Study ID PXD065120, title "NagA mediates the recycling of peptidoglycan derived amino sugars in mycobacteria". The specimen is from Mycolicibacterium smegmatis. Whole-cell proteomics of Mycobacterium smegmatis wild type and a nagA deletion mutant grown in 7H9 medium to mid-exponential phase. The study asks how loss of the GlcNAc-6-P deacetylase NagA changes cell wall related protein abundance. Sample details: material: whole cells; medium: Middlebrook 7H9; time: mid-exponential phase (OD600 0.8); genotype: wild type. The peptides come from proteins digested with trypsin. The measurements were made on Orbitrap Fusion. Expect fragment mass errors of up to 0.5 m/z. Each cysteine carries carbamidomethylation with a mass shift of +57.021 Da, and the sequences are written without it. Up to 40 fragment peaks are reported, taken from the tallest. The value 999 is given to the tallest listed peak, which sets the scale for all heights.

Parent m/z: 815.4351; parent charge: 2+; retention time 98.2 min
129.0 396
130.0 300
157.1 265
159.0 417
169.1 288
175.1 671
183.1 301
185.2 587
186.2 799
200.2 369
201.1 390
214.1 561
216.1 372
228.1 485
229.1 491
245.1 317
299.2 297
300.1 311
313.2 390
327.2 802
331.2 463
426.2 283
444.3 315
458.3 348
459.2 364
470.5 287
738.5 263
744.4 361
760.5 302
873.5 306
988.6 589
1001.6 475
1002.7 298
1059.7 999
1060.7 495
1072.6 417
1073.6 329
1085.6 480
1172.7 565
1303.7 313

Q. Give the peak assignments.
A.
| m/z | ion |
|---|---|
| 175.1 | y1 |
| 744.4 | y7 |
| 873.5 | y8 |
| 988.6 | y9 |
| 1059.7 | y10 |
| 1172.7 | y11 |
| 1303.7 | y12 |
| 214.1 | b2 |
| 327.2 | b3 |
| 458.3 | b4 |
| 157.1 | y1-H2O |
| 228.1 | y2-H2O |
| 186.2 | a2 |
| 299.2 | a3 |
| 1060.7 | y10 13C |

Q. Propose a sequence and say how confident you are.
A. NVLMIADEIQSGLAR
Conf.: very high, 99%

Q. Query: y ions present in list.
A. y1, y7, y8, y9, y10, y11 and y12.

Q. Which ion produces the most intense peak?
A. That's y10 at m/z 1059.7, in other words the last 10 residues (ADEIQSGLAR), charge 1+.

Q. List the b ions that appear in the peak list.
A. b2, b3 and b4.

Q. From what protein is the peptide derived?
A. ornithine aminotransferase (MSMEI_1378, I7G3X8), residues 247 to 261 (other genes whose proteins hold it: 1).